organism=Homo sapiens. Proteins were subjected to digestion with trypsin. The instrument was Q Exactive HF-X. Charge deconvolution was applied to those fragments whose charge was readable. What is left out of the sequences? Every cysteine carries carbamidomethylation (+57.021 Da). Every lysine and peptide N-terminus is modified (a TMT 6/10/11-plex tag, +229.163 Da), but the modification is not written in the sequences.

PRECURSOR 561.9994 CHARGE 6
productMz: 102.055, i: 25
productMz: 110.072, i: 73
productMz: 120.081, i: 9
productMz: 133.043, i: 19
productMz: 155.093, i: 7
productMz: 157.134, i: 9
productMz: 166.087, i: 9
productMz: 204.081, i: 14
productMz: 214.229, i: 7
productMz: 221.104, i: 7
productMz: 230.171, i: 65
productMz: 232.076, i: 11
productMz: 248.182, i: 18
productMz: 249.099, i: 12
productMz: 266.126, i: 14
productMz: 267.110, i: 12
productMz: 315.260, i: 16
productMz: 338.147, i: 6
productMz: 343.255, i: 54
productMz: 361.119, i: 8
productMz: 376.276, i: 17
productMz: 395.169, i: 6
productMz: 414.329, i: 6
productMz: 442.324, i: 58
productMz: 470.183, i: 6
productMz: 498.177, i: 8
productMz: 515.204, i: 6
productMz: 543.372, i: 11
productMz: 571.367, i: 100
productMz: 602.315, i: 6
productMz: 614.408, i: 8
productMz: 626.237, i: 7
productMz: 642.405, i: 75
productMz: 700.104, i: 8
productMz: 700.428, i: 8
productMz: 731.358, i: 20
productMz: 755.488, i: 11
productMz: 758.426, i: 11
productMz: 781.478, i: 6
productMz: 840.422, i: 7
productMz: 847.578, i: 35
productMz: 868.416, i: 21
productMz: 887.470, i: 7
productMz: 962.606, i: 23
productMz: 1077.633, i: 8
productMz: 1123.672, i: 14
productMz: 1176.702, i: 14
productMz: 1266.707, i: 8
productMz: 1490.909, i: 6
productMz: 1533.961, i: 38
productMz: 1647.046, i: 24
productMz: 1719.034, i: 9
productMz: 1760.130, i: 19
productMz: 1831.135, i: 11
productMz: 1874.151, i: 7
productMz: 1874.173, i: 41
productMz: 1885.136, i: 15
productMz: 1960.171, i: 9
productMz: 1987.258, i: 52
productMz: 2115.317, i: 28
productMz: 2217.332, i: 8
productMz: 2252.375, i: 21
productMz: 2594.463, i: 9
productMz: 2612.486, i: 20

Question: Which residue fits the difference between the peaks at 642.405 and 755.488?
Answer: Gap: 113.083 | Match: leucine or isoleucine (L/I) | Residue mass: 113.084

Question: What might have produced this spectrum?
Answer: LVEALCAEHQINLIKVDDNKK - almost certain, 99%

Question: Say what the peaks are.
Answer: 102.055 [immonium E] | 110.072 [immonium H] | 133.043 [immonium C(cam)] | 204.081 [int CA-CO] | 230.171 [tag ion] | 232.076 [int CA] | 249.099 [int EH-H2O] | 266.126 [int HQ] | 267.110 [int EH] | 315.260 [a1] | 338.147 [int AEH] | 343.255 [b1] | 361.119 [int CAE] | 376.276 [y1] | 395.169 [int EHQ] | 414.329 [a2] | 442.324 [b2] | 498.177 [int CAEH] | 543.372 [a3] | 571.367 [b3] | 614.408 [a4] | 642.405 [b4] | 755.488 [b5] | 847.578 [y3] | 962.606 [y4] | 1077.633 [y5] | 1176.702 [y6] | 1533.961 [y7] | 1647.046 [y8] | 1760.130 [y9] | 1874.173 [y10] | 1987.258 [y11] | 2115.317 [y12] | 2252.375 [y13] | 2594.463 [y16-H2O] | 2612.486 [y16]

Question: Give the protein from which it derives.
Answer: Small ribosomal subunit protein eS12 (RPS12, P25398), residues 64 to 84.

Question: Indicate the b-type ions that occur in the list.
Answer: b1, b2, b3, b4 and b5.